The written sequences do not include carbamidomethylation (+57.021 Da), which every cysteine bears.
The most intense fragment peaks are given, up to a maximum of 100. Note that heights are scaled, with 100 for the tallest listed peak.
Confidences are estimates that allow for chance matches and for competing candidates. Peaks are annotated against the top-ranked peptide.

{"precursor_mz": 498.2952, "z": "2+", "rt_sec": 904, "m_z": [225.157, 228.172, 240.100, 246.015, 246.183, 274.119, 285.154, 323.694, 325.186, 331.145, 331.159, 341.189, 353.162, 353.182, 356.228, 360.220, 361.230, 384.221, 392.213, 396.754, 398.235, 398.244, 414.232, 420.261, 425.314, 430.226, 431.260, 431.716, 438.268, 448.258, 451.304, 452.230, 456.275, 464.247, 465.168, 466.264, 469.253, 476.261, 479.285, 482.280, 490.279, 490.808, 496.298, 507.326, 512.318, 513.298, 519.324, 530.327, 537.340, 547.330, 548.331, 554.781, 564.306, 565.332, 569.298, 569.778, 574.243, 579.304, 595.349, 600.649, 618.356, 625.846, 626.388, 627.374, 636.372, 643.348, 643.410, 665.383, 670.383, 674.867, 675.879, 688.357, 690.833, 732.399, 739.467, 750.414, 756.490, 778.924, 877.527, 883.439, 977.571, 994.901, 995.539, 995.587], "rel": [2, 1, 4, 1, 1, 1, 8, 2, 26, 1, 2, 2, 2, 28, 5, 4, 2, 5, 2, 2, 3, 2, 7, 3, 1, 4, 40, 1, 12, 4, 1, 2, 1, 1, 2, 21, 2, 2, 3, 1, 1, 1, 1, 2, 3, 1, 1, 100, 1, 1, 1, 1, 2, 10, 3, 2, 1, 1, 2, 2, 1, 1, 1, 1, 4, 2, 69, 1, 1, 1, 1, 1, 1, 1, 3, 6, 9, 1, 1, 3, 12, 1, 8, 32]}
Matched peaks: 530.327 -> y5 | 643.410 -> y6 | 431.260 -> y4 | 995.587 -> precursor | 353.182 -> b4 | 325.186 -> a4 | 466.264 -> b5 | 438.268 -> a5 | 565.332 -> b6 | 756.490 -> y7 | 285.154 -> int. VAN | 414.232 -> y4-NH3 | 750.414 -> b8 | 384.221 -> int. VANV | 240.100 -> b3 | 360.220 -> y3 | 448.258 -> b5-H2O | 636.372 -> b7 | 739.467 -> y7-NH3 | 618.356 -> b7-H2O | 732.399 -> b8-H2O | 537.340 -> a6 | 246.183 -> y2 | 513.298 -> y5-NH3 | 626.388 -> y6-NH3 | 547.330 -> b6-H2O
Proposed peptide: (pyro)-EGALIVANVK (0.75)

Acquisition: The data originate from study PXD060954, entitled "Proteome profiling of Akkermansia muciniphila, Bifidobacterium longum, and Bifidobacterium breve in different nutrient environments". Species of origin: Akkermansia muciniphila ATCC BAA-835. Sample conditions: strain: ATCC BAA-835; treatment: monoculture; medium: BHI base medium; material: cell pellet; time: 24 h. Digestion enzyme: trypsin. Instrument | timsTOF Pro.